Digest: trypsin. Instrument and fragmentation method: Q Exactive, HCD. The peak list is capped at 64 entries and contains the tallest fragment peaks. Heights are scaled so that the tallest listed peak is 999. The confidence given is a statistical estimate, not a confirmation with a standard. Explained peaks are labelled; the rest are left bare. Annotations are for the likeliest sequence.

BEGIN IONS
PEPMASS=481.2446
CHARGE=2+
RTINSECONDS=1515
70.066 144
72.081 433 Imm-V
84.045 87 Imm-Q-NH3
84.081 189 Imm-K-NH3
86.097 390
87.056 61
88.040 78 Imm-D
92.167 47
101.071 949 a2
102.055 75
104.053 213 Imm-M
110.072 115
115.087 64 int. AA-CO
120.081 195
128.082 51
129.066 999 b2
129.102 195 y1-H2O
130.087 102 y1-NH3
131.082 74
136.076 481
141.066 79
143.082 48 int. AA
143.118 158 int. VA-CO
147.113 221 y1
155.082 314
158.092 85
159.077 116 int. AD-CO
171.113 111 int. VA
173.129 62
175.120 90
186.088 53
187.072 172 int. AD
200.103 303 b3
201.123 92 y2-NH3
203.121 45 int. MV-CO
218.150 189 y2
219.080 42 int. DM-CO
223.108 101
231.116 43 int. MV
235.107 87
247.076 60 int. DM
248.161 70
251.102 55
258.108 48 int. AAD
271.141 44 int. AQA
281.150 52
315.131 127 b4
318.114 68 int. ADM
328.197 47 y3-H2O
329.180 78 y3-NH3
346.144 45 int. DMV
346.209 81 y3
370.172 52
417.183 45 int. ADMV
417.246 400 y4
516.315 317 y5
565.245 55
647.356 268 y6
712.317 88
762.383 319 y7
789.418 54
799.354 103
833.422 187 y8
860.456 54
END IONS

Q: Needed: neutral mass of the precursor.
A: 960.475 Da; that is (m/z − 1.00728) times 2.

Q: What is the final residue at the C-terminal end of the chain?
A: K, that is, lysine.

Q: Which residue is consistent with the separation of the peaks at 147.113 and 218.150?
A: The separation is 71.037, consistent with alanine (A) at residue mass 71.037.

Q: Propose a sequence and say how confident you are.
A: GAADMVAQAK - firm, 99%

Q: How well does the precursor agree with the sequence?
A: Referenced to the computed m/z of 481.2422, the error is +5.0 ppm.

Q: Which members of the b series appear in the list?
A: b2, b3 and b4.

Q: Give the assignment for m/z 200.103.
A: The peak at m/z 200.103 comes from b3, that is, the first 3 residues (GAA), charge 1+.